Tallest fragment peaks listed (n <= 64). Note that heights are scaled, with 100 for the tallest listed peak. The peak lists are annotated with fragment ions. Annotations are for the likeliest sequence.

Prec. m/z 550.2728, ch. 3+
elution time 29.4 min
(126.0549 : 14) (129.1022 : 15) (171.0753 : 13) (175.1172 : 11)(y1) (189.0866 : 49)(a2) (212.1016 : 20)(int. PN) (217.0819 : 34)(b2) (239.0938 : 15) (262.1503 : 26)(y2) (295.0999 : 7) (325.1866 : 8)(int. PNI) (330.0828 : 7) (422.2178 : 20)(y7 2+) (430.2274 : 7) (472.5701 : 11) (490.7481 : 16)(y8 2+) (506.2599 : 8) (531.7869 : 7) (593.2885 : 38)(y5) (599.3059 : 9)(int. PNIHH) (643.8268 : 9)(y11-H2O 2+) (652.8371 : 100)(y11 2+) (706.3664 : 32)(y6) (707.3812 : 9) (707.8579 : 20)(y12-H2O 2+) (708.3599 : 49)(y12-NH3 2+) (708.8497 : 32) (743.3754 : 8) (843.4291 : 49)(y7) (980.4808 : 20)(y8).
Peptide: SEQPNIHHLTTESR
Conf.: firm, 99%
Could also be: none found
Mods: none | Precursor error: +0.0 ppm | Explained intensity: 77% | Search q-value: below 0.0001 | Taxon: Bacillus atrophaeus | Measured neutral mass: 1647.797 Da | Order taken from the database: S1-E2, P4-I6, T10-E12

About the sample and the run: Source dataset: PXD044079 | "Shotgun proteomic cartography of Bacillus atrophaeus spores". Derived from Bacillus atrophaeus ATCC 9372. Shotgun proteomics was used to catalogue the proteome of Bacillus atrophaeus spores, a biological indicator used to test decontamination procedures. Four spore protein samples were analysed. The sample: strain: ATCC 9372; material: spores; extract: SDS-PAGE single band, trypsin digest. Digestion of the proteins employed trypsin. Spectrometer: Q Exactive HF.